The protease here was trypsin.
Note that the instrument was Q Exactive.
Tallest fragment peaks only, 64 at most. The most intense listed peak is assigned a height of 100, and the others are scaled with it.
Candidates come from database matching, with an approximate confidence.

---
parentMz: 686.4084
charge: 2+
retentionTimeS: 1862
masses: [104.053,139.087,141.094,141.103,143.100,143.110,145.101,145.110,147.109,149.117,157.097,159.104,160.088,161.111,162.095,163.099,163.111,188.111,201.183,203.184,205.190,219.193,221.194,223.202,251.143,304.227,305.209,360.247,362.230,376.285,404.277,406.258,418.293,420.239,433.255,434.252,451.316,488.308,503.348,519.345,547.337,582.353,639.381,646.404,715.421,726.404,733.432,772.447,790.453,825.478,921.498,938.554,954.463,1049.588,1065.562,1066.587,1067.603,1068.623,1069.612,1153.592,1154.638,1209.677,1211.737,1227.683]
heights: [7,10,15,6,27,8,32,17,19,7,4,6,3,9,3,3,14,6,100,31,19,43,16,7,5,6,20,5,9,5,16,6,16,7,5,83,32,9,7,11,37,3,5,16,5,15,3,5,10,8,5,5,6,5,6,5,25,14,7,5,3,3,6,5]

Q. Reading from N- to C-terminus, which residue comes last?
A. K = lysine.

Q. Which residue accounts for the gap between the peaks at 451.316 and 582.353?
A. The gap equals 131.037 and corresponds to methionine (M), which has a residue mass of 131.040.

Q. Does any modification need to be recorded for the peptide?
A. Yes, namely an iTRAQ 8-plex tag on the N-terminus and an iTRAQ 8-plex tag on K7.

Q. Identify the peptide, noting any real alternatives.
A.
- (itraq8)-EIVSGMK(itraq8) (prob. 99%)

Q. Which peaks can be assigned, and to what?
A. M immonium (104.053), whole tag (305.209), a1 (406.258), b1 (434.252), y1 (451.316), a2 (519.345), b2 (547.337), y2 (582.353), y3 (639.381), b3 (646.404), b4-H2O (715.421), y4 (726.404), b4 (733.432), b5-H2O (772.447), b5 (790.453), y5 (825.478), b6 (921.498), y6 (938.554)

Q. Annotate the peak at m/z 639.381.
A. m/z 639.381 represents y3, namely the last 3 residues (GMK), charge 1+.